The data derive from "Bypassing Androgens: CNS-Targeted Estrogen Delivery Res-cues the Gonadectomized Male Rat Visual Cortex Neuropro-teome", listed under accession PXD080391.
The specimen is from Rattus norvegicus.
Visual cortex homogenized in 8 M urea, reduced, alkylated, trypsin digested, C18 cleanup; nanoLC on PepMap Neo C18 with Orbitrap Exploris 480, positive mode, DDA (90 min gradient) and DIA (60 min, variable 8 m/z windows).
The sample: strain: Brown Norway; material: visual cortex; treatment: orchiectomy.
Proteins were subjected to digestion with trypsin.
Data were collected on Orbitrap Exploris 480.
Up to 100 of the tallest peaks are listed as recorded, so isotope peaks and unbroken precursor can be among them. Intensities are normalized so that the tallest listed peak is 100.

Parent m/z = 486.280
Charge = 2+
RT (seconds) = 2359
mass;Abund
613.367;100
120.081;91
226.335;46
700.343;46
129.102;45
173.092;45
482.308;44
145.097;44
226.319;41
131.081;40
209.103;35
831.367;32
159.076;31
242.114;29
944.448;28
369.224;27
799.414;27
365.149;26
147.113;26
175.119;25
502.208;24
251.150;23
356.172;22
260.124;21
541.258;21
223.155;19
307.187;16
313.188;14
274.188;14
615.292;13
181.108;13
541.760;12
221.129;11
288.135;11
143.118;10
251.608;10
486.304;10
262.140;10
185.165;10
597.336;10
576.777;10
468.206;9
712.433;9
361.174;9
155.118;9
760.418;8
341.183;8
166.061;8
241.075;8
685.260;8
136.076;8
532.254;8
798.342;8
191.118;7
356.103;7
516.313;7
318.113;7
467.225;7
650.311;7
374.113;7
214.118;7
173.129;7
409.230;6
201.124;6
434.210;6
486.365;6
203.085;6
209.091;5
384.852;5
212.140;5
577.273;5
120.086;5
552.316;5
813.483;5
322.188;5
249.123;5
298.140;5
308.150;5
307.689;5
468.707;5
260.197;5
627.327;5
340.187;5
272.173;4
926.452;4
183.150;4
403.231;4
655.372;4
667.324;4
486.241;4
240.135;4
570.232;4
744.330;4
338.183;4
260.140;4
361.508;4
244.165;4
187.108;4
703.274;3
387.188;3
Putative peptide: TGTVPLEVR (confident, 99%)
Molecular formula: C42H74N12O14
Share of listed intensity explained: 22%
Cleavages seen: 7 of 8
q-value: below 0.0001
Protein: Fatty acid synthase (Fasn, P12785)
Residues: 928-936
Stretches of unproven order: T1-G2
Fragment annotation: 175.119 y1, 274.188 y2, 403.231 y3, 516.313 y4, 613.367 y5, 307.187 y5^2, 712.433 y6, 813.483 y7, 159.076 b2, 260.124 b3, 242.114 b3-H2O, 341.183 b4-H2O, 131.081 a2, 340.187 PLE internal, 307.689 y5^2 iso1